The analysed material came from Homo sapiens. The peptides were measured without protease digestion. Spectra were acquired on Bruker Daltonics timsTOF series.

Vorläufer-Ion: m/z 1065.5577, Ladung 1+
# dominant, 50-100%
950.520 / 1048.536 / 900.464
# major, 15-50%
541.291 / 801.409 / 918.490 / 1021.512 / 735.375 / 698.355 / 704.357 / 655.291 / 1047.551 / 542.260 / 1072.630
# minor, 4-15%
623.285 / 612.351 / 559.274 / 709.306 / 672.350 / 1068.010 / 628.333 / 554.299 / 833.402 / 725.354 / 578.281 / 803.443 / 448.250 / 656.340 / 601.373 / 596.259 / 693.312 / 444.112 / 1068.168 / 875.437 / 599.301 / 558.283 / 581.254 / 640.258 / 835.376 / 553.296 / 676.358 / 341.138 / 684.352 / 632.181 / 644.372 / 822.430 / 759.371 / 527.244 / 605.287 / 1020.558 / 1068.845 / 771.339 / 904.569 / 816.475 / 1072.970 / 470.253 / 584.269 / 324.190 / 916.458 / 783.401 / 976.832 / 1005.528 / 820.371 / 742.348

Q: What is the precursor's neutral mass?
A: Subtract 1.00728 from the m/z and multiply the result by 1: 1064.550 Da.

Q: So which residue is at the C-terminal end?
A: Phenylalanine [F].

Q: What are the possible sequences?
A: DTVSRLEVF
Estimated probability: 0.98
Runners-up: none close

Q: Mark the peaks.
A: {"542.260": "b(5)-17", "559.274": "b(5)", "672.350": "b(6)", "783.401": "b(7)-18", "801.409": "b(7)", "900.464": "b(8)", "950.520": "y(8)", "1047.551": "prec-18", "1048.536": "prec-17"}

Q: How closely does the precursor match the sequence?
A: Referenced to the computed m/z of 1065.5575, the error is +0.2 ppm.

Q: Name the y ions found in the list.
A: y8.

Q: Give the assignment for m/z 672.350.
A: The ion observed at m/z 672.350 is b(6). It represents the first 6 residues (DTVSRL), charge 1+.

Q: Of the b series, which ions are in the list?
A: b5, b6, b7 and b8.